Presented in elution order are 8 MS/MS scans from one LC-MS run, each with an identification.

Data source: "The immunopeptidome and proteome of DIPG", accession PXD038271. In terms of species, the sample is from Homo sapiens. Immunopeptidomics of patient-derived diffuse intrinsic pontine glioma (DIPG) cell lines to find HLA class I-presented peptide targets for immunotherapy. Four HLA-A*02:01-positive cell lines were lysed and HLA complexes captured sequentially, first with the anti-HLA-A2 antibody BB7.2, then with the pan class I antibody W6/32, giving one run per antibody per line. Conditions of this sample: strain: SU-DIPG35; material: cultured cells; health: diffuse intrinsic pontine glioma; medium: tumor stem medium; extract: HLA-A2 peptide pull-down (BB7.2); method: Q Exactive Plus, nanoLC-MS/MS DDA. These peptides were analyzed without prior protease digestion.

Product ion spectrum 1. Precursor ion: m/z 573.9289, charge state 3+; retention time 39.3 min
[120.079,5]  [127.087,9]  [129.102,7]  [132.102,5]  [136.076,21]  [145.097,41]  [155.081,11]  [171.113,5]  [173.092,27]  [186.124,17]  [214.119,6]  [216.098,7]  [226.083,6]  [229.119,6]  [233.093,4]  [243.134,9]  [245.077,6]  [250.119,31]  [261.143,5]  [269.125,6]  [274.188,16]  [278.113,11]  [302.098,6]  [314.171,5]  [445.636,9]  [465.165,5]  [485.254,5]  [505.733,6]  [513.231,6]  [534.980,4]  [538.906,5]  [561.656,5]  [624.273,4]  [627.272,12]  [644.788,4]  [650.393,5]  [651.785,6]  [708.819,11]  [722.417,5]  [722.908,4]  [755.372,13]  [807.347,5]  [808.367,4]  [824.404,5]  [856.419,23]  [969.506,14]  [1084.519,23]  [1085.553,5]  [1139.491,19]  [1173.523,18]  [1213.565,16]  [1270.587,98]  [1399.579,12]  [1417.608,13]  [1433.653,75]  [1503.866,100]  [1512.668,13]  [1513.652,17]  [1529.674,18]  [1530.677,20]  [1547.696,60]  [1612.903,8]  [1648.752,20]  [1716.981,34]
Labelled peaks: 132.102 = y1 +L, 261.143 = y2 +E, 513.231 = y4 +HD, 627.272 = y5 +N, 755.372 = y6 +K, 856.419 = y7 +T, 969.506 = y8 +L, 485.254 = y8++, 1084.519 = y9 +D, 1213.565 = y10 +E, 1270.587 = y11 +G, 1433.653 = y12 +Y, 1547.696 = y13 +N, 1648.752 = y14 +T, 173.092 = b2 +AT, 243.134 = y2-H2O, 708.819 = y12-NH3++, 1529.674 = y13-H2O, 1530.677 = y13-NH3, 155.081 = b2-H2O, 269.125 = b3-H2O, 145.097 = a2, 216.098 = internal TN, 229.119 = internal DL, 245.077 = internal ED, 250.119 = internal NY-CO, 278.113 = internal NY, 302.098 = internal GED, 465.165 = internal YGED, 136.076 = Imm-Y
Possible peptides: {"ATNYGEDLTKNHDEL": 0.99}

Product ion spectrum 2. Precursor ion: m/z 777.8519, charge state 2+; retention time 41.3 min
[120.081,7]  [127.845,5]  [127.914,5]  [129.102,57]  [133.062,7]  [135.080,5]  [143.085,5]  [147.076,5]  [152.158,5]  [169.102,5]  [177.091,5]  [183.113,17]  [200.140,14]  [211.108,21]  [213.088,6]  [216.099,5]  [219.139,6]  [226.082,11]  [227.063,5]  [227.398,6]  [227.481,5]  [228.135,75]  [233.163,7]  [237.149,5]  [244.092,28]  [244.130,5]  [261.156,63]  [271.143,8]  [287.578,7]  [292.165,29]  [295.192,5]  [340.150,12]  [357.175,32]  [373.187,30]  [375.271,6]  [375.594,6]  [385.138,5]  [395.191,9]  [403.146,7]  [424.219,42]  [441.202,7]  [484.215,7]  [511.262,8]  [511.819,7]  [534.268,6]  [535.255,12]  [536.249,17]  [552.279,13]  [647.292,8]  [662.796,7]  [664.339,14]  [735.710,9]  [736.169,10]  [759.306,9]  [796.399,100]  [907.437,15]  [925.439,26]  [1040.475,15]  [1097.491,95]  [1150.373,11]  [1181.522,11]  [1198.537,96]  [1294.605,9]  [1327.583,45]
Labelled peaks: 133.062 = y1 +N, 261.156 = y2 +K, 424.219 = y3 +Y, 552.279 = y4 +Q, 796.399 = y6 +PF, 925.439 = y7 +E, 1040.475 = y8 +D, 1097.491 = y9 +G, 1198.537 = y10 +T, 1327.583 = y11 +E, 228.135 = b2 +LN, 357.175 = b3 +E, 244.130 = y2-NH3, 534.268 = y4-H2O, 535.255 = y4-NH3, 907.437 = y7-H2O, 1181.522 = y10-NH3, 211.108 = b2-NH3, 340.150 = b3-NH3, 441.202 = b4-NH3, 200.140 = a2, 216.099 = internal NE-CO, 226.082 = internal NE-H2O, 244.092 = internal NE, 292.165 = internal YK, 373.187 = internal PFQ, 403.146 = internal ETGD, 536.249 = internal PFQY, 120.081 = Imm-F
Possible peptides: {"LNETGDEPFQYKN": 0.99}

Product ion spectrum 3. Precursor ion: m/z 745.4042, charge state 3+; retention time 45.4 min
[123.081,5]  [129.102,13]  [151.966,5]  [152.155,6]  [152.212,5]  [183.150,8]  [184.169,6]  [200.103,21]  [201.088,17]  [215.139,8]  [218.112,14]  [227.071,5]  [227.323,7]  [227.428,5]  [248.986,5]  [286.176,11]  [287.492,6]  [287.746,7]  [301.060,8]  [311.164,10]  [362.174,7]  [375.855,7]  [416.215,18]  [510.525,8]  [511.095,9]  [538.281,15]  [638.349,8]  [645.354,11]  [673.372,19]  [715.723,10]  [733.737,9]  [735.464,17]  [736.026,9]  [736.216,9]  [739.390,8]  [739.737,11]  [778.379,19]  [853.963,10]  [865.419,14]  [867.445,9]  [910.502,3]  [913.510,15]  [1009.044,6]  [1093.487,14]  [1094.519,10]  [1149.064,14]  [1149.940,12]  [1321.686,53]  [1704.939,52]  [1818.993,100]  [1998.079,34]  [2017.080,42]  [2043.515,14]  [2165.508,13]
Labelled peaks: 218.112 = y2 +QA, 416.215 = y4 +PT, 913.510 = y9, 778.379 = b6, 865.419 = b7 +S, 538.281 = b9++ +PL, 1321.686 = b11 +FV, 1704.939 = b15, 1818.993 = b16 +N, 2017.080 = b18 +PT, 1009.044 = b18++, 200.103 = y2-H2O, 201.088 = y2-NH3, 739.390 = precursor-H2O+++, 739.737 = precursor-NH3+++
Possible peptides: {"YDRNTKSPLFVGKVVNPTQA": 0.90}

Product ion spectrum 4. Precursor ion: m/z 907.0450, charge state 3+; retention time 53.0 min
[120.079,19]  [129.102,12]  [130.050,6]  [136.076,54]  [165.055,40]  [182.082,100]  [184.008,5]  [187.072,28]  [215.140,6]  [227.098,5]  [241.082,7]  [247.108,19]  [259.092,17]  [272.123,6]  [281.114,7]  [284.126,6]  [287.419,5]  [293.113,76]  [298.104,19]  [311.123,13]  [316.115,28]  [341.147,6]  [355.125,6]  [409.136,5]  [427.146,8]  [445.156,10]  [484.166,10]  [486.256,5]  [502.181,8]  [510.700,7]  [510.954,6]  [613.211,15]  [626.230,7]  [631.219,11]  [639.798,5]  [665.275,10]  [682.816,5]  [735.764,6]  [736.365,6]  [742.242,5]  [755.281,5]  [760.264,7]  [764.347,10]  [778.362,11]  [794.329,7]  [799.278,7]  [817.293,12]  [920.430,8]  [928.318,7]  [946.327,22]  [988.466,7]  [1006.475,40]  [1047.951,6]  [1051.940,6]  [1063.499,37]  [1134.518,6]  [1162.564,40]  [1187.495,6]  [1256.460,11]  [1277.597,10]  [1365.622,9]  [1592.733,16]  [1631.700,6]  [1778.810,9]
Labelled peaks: 182.082 = y1 +Y, 311.123 = y2 +E, 626.230 = y5 +EGE, 755.281 = y6 +E, 1256.460 = y11, 486.256 = b4, 778.362 = b6 +YE, 1006.475 = b8 +EV, 1063.499 = b9 +G, 1162.564 = b10 +V, 1277.597 = b11 +D, 682.816 = b12++ +S, 1592.733 = b14 +VE, 1778.810 = b16 +GE, 293.113 = y2-H2O, 988.466 = b8-H2O, 215.140 = a2, 187.072 = internal EG, 241.082 = internal EE-H2O, 259.092 = internal EE, 272.123 = internal GVD, 298.104 = internal EGE-H2O, 316.115 = internal EGE, 445.156 = internal EGEE, 136.076 = Imm-Y
Possible peptides: {"LEKDYEEVGVDSVEGEGEEEGEEY": 0.99}

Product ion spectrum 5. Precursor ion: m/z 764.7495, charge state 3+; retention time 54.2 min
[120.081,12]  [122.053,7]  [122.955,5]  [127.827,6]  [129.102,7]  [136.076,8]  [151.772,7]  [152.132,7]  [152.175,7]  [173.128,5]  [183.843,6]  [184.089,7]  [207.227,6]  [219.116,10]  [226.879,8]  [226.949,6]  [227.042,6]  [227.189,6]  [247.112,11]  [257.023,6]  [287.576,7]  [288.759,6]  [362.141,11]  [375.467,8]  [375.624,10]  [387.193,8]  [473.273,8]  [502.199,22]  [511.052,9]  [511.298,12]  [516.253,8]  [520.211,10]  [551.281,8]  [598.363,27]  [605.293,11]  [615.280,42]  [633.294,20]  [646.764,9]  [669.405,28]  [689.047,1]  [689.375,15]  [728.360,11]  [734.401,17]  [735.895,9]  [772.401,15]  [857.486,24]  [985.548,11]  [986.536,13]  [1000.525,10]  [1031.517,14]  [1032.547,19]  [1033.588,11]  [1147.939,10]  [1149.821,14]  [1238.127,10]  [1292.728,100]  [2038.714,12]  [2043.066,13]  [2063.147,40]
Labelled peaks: 598.363 = y6, 669.405 = y7 +A, 857.486 = y9 +ST, 985.548 = y10 +Q, 1292.728 = y13 +PPI, 1032.547 = y20++, 1000.525 = b9, 516.253 = internal PSALM[Oxidation]
Possible peptides: {"[Acetyl]-SVPSALM[Oxidation]KQPPIQSTAGAVPVR": 0.90}

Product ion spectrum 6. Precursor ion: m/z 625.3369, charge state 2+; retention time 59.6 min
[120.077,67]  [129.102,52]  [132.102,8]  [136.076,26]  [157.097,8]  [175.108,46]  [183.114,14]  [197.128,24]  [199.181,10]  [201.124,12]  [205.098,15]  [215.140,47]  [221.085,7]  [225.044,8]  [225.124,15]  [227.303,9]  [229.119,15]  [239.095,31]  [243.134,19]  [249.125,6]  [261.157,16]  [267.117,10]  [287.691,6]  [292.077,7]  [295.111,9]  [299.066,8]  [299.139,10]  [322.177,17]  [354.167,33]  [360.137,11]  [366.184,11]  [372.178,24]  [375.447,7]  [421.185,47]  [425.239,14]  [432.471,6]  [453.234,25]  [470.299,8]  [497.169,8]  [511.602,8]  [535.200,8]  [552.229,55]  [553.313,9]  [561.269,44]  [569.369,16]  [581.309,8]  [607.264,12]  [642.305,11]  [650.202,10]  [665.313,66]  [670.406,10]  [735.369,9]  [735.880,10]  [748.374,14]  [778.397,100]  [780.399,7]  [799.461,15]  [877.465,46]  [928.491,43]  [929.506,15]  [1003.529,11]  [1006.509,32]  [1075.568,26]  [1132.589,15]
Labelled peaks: 175.108 = y2 +GV, 322.177 = y3 +F, 470.299 = b4, 569.369 = b5 +V, 670.406 = b6 +T, 799.461 = b7 +E, 928.491 = b8 +E, 1075.568 = b9 +F, 1132.589 = b10 +G, 157.097 = y2-H2O
Possible peptides: {"KVLEVTEEFGV": 0.90}

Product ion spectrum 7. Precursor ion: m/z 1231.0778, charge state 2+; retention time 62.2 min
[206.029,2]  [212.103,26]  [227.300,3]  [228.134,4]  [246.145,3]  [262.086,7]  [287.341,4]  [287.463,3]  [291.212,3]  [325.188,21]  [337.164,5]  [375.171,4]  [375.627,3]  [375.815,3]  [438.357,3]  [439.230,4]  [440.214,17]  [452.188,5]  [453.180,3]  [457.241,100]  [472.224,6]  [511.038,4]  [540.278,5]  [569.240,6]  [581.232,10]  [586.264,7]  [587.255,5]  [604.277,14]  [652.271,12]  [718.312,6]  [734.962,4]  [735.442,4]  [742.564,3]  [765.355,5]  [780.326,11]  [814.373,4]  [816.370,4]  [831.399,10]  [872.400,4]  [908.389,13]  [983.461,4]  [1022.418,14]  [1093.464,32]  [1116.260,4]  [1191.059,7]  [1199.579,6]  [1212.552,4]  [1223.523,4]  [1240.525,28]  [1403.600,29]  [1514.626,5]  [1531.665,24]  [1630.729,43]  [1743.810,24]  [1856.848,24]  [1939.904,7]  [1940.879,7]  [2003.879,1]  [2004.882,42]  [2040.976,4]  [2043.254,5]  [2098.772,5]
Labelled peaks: 246.145 = y2 +LN, 457.241 = y4 +PN, 604.277 = y5 +M[Oxidation], 718.312 = y6 +N, 831.399 = y7 +L, 337.164 = b3 +AQH, 452.188 = b4 +D, 581.232 = b5 +E, 652.271 = b6 +A, 780.326 = b7 +Q, 908.389 = b8 +Q, 1022.418 = b9 +N, 1093.464 = b10 +A, 1240.525 = b11 +F, 1403.600 = b12 +Y, 1531.665 = b13 +Q, 1630.729 = b14 +V, 1743.810 = b15 +L, 872.400 = b15++, 2004.882 = b17 +NM[Oxidation], 228.134 = y2-H2O, 439.230 = y4-H2O, 440.214 = y4-NH3, 540.278 = y5-CH4SO, 587.255 = y5-NH3, 814.373 = y7-NH3, 1223.523 = b11-NH3, 1514.626 = b13-NH3, 1940.879 = b17-CH4SO, 212.103 = internal PN, 262.086 = internal NM[Oxidation], 325.188 = internal PNL, 375.171 = internal LNM[Oxidation], 472.224 = internal LNM[Oxidation]P
Possible peptides: {"AQHDEAQQNAFYQVLNM[Oxidation]PNLN": 0.99}

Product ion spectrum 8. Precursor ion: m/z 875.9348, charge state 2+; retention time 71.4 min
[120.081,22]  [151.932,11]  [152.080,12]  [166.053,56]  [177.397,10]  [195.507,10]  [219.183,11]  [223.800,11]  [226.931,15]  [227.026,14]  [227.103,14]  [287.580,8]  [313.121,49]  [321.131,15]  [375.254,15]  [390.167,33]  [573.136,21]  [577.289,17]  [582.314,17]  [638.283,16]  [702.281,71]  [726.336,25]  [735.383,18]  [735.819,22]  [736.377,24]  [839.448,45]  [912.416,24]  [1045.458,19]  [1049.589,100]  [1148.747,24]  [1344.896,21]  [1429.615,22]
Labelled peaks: 166.053 = y1 +M[Oxidation], 313.121 = y2 +F, 702.281 = y5 +PYE, 912.416 = y7 +PI, 839.448 = b7, 1049.589 = b9 +PI, 638.283 = y5-CH4SO, 227.103 = internal EP, 390.167 = internal PYE, 582.314 = internal PELLE, 120.081 = Imm-F
Possible peptides: {"KEPELLEPIPYEFM[Oxidation]": 0.90}